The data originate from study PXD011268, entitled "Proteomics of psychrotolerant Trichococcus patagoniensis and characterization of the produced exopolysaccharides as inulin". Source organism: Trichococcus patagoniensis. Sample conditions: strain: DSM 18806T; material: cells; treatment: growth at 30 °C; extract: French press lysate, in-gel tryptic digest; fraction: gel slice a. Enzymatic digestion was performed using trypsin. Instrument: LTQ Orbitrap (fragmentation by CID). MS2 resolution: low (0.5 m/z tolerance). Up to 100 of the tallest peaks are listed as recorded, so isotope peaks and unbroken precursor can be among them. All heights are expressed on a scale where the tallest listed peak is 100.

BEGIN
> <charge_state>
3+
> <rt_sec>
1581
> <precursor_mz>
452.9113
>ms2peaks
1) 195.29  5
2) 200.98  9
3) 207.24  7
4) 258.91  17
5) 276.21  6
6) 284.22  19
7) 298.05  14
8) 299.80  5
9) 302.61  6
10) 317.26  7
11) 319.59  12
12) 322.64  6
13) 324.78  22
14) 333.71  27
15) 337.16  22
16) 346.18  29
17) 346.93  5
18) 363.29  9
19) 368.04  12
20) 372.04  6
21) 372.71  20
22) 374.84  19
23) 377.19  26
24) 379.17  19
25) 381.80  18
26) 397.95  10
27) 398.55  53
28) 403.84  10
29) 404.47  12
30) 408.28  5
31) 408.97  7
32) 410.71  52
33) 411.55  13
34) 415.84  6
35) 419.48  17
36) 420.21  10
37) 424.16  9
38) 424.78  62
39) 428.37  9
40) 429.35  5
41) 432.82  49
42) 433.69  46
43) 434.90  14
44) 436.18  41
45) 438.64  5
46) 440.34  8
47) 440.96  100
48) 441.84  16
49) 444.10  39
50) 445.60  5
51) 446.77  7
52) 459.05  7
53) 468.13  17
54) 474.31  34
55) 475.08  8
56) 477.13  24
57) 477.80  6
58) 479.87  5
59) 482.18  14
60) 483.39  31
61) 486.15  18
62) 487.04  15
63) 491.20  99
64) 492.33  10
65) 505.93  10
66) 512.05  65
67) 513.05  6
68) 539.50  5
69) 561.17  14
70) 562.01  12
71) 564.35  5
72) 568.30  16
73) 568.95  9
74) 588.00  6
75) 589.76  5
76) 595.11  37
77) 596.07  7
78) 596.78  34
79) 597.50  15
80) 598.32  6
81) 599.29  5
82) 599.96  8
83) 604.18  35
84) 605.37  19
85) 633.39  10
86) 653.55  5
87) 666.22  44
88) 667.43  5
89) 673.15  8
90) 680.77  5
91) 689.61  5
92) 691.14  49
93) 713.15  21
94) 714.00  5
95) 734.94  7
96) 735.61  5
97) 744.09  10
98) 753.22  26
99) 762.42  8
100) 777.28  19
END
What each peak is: 200.98 -> y2-NH3 | 298.05 -> b6²⁺ | 333.71 -> b7²⁺ | 346.18 -> y7²⁺ | 377.19 -> b8²⁺ | 381.80 -> y8²⁺ | 477.13 -> b10²⁺ | 491.20 -> y5 | 492.33 -> y5 iso1 | 595.11 -> b6 | 596.07 -> b6 iso1 | 596.78 -> b13-H2O²⁺ | 604.18 -> y6 | 605.37 -> y6 iso1 | 666.22 -> b7 | 691.14 -> y7 | 753.22 -> b8 | 762.42 -> y8
Assignment: DTHGALASLSSVAK
Assignment confidence: very high, 99%
Alternatives: none
Modifications: none
Formula: C57H97N17O21
Error: +5.6 ppm
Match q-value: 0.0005
Source protein: Formate acetyltransferase (C8U37_10827, A0A2T5IKY9)
Protein's organism: Trichococcus patagoniensis
Observed mass: 1355.712 Da
Order taken from the database: D1-L6, S11-K14